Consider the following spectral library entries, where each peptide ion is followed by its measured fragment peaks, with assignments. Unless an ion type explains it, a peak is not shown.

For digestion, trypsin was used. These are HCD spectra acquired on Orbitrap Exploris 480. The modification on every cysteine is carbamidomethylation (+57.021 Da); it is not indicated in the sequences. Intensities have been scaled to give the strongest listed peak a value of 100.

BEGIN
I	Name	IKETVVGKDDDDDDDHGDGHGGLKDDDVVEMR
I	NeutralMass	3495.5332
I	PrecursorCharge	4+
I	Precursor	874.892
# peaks
(242.186, 41) "b2"
(306.159, 43) "y2"
(371.230, 21) "b3"
(571.345, 22) "b5"
(612.949, 24) "y17^3"
(633.340, 19) "y5"
(651.292, 20) "y18^3"
(670.413, 24) "b6"
(689.635, 16) "y19^3"
(727.972, 22) "y20^3"
(764.364, 38) "y14^2"
(766.316, 20) "y21^3"
(814.599, 24) "y30^4"
(814.849, 38) "y30^4 iso1"
(815.099, 30) "y30^4 iso2"
(846.627, 34) "y31^4"
(846.873, 69) "y31^4 iso1"
(847.123, 59) "y31^4 iso2"
(850.391, 34) "y16^2"
(863.396, 14) "y7"
(864.396, 16) "y7 iso1"
(870.399, 57) "p-H2O^4"
(870.645, 100) "p-NH3^4"
(870.894, 88) "p-NH3^4 iso1"
(881.349, 17) "y24^3"
(899.400, 14) "b16^2"
(918.923, 26) "y17^2"
(943.053, 61) "y26^3"
(976.078, 63) "y27^3"
(978.424, 35) "y8"
(1009.101, 21) "y28^3"
(1042.782, 36) "y29^3"
(1085.798, 67) "y30^3"
END
Est. probability: 0.99

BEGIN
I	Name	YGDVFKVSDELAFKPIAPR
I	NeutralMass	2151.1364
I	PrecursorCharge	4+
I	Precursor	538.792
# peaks
(120.081, 25) "immonium F"
(136.076, 100) "immonium Y"
(193.097, 7) "a2"
(221.092, 9) "b2"
(276.171, 12) "internal-FK"
(277.177, 15) "y5^2"
(336.120, 7) "b3"
(553.346, 55) "y5"
(573.326, 9) "y15^3"
(644.693, 7) "y17^3"
(645.026, 12) "y17^3 iso1"
(663.701, 41) "y18^3"
(672.372, 17) "y12^2"
(721.906, 17) "y13^2"
(785.954, 9) "y14^2"
(828.514, 7) "y7"
END
Est. probability: 0.99